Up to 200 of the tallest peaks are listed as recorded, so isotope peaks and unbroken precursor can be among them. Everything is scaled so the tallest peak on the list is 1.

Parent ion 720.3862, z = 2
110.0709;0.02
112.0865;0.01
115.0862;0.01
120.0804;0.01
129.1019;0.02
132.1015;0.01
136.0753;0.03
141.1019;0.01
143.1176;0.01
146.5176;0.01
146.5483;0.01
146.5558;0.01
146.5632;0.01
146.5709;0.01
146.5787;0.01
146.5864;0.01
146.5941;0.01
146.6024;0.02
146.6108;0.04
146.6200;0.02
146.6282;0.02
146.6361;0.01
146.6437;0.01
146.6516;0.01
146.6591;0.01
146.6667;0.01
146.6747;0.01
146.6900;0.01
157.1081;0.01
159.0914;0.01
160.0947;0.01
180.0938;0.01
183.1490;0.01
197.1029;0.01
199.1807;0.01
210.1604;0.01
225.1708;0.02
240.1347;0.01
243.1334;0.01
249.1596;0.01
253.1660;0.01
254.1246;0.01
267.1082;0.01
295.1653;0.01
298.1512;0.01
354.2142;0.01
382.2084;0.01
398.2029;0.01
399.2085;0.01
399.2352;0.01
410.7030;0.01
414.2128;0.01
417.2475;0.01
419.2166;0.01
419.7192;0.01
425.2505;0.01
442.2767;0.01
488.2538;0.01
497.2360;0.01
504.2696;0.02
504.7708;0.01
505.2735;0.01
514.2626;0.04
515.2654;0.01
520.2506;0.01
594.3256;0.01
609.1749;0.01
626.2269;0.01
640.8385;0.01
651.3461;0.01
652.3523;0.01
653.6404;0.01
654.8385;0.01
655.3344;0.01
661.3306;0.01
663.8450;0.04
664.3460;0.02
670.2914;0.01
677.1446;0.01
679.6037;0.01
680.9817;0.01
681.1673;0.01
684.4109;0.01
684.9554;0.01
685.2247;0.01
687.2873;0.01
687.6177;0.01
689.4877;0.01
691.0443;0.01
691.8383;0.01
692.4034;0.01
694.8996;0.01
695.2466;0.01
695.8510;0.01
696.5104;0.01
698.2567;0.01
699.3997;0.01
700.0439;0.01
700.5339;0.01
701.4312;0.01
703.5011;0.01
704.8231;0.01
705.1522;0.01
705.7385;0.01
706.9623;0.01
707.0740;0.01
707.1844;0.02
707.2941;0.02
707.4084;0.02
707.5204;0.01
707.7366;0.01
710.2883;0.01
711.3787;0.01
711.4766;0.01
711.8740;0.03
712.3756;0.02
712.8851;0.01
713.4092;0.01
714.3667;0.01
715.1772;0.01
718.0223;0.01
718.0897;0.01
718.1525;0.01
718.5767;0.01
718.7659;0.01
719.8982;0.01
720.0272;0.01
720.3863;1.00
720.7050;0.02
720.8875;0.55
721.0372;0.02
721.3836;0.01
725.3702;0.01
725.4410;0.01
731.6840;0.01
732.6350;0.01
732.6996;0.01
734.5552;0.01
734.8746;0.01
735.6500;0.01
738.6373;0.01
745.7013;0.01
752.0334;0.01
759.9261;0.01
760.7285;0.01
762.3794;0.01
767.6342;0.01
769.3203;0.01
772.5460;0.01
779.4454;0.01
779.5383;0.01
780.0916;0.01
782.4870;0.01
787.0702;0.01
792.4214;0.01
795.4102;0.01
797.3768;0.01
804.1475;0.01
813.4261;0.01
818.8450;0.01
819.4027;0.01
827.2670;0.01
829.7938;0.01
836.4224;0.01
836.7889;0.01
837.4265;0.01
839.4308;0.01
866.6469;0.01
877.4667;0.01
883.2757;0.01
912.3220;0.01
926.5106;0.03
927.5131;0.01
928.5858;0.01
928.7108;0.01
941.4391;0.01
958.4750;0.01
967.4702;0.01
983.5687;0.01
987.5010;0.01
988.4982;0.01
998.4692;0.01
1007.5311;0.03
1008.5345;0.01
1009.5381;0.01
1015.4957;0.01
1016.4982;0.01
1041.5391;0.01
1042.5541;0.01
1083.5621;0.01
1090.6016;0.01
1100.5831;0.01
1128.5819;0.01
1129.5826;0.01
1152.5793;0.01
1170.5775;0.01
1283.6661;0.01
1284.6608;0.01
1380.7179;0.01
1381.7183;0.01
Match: RLEDFTGRGLYL (0.99)
Chemical formula: C65H102N18O19
Calculated mass: 1438.7569 Da
Precursor error: +0.7 ppm
Cleavages seen: 10 of 11
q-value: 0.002
From protein: Guanylate cyclase soluble subunit alpha-1 (GUCY1A1, Q02108)
Residues: 389-400
Observed mass: 1438.758 Da
Residues whose order the peaks leave open: G9-L10
Peaks accounted for: imm R-17 = 112.0865; imm F = 120.0804; y1 = 132.1015; imm Y = 136.0753; b2-17 = 253.1660; y2 = 295.1653; b3-17 = 382.2084; b3 = 399.2352; b8^2+ = 488.2538; b4-17 = 497.2360; b4 = 514.2626; b4 isotope = 515.2654; b11^2+ = 654.8385; b11^2+ isotope = 655.3344; b5 = 661.3306; parent-18^2+ = 711.3787; parent-17^2+ = 711.8740; parent-17^2+ isotope = 712.3756; parent^2+ = 720.3863; parent^2+ isotope = 720.8875; parent^2+ 2nd isotope = 721.3836; b6 = 762.3794; y7 = 779.4454; b7 = 819.4027; y8 = 926.5106; y8 isotope = 927.5131; b8-17 = 958.4750; b9-17 = 1015.4957; b9-17 isotope = 1016.4982; y9 = 1041.5391; b10-17 = 1128.5819; b10-17 isotope = 1129.5826; y10-18 = 1152.5793; y10 = 1170.5775; y11 = 1283.6661; y11 isotope = 1284.6608

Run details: The analysed material came from Homo sapiens. The study characterises the HLA class I immunopeptidome of an Ewing sarcoma cell line expressing HLA-A*02:01 to find presented epitopes of the tumour-associated antigen LOXHD1. Cells were analysed before and after interferon gamma exposure, and the eluted peptides were fractionated into pools before LC-MS. Conditions of this sample: run type: fraction series; strain: SK-N-MC expressing HLA-A*02:01; material: cells; health: Ewing sarcoma; treatment: interferon gamma; dose: 100 IU/mL; time: 24 h; extract: HLA class I peptides (bb7.2 immunoprecipitation); fraction: 7. Protease digestion: not performed. Tandem mass spectra were obtained on Orbitrap Fusion by means of HCD fragmentation.